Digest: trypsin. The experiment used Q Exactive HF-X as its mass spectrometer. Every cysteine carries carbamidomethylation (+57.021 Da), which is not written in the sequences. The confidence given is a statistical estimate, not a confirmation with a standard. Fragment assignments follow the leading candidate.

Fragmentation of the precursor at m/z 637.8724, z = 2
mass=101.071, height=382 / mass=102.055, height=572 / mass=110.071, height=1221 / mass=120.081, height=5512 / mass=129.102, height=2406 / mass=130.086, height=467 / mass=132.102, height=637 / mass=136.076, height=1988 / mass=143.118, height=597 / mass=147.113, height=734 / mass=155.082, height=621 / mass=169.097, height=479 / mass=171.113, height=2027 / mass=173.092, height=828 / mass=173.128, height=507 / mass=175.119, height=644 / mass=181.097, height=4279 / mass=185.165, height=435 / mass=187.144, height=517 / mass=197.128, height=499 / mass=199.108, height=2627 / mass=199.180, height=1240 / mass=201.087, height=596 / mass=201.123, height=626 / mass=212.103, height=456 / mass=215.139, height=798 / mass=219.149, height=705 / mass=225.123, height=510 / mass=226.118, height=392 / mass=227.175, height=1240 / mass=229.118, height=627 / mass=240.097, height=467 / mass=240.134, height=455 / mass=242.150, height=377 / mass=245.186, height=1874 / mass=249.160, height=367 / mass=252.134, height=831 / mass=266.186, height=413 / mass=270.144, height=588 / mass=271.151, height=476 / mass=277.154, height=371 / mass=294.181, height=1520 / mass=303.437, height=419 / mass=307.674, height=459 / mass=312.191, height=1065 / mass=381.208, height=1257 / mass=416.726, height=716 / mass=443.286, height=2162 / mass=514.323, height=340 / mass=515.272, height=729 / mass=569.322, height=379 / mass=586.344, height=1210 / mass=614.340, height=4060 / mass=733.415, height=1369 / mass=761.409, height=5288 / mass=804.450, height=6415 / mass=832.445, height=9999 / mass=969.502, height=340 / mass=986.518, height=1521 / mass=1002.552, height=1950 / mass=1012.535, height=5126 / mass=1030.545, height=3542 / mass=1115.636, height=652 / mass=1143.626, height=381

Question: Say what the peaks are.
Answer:
- 132.102: y1
- 245.186: y2
- 443.286: y4
- 514.323: y5
- 271.151: b2
- 515.272: b4
- 614.340: b5
- 307.674: b5++
- 761.409: b6
- 381.208: b6++
- 832.445: b7
- 416.726: b7++
- 1030.545: b9
- 1143.626: b10
- 227.175: y2-H2O
- 1012.535: b9-H2O
- 586.344: a5
- 733.415: a6
- 804.450: a7
- 1002.552: a9
- 1115.636: a10
- 169.097: internal AP
- 171.113: internal PT-CO
- 181.097: internal PT-H2O
- 187.144: internal TL-CO
- 197.128: internal TL-H2O
- 199.108: internal PT
- 212.103: internal NP
- 215.139: internal TL
- 252.134: internal APT-H2O
- 270.144: internal APT
- 294.181: internal PTL-H2O
- 312.191: internal PTL
- 120.081: F immonium

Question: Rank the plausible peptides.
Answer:
1. RNPFVFAPTLL, high

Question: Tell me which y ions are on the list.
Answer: y1, y2, y4 and y5.